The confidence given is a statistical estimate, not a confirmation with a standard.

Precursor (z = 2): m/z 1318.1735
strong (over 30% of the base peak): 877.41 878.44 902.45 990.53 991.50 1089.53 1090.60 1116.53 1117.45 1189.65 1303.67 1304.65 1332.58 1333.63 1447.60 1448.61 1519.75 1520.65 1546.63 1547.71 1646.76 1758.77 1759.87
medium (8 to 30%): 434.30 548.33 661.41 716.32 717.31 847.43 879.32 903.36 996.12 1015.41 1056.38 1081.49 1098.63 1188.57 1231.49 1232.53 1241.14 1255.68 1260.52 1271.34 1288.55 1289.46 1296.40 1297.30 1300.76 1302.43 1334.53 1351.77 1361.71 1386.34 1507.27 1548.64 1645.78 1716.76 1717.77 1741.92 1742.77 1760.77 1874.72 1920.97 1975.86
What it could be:
1. (tmtpro)-ENLTDLVVDTDTLGESTQPQR: near certain, 99%
Formula: C104[13C]7H184N28[15N]2O43
Calculated mass: 2634.3309 Da
Mass error: +0.6 ppm
Cleavages seen: 13 of 20
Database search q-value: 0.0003
Taxon: Homo sapiens
Observed mass: 2634.332 Da
Residues whose order the peaks leave open: T4-D5, G14-E15, S16-R21
What each peak is: b1 434.30; b2 548.33; b3 661.41; y6 716.32; b5 877.41; b5 isotope 878.44; y8 902.45; y8 isotope 903.36; b6 990.53; b6 isotope 991.50; y9 1015.41; b7 1089.53; b7 isotope 1090.60; y10 1116.53; y10 isotope 1117.45; b8 1188.57; y11 1231.49; y11 isotope 1232.53; b9 1303.67; y12 1332.58; y13 1447.60; b11 1519.75; y14 1546.63; y15 1645.78; b13-NH3 1716.76; b13-NH3 isotope 1717.77; y16 1758.77

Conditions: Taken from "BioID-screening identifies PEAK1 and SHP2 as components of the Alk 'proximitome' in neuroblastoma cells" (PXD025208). Species of origin: Homo sapiens. Recorded for this sample: strain: neuroblastoma cell line expressing inducible ALK-BirA*; material: cells; extract: streptavidin pull-down of biotinylated proteins. enzyme=trypsin. Instrument: Orbitrap Fusion Lumos; fragmentation: CID. The fragment scans are low resolution (about ±0.5 m/z).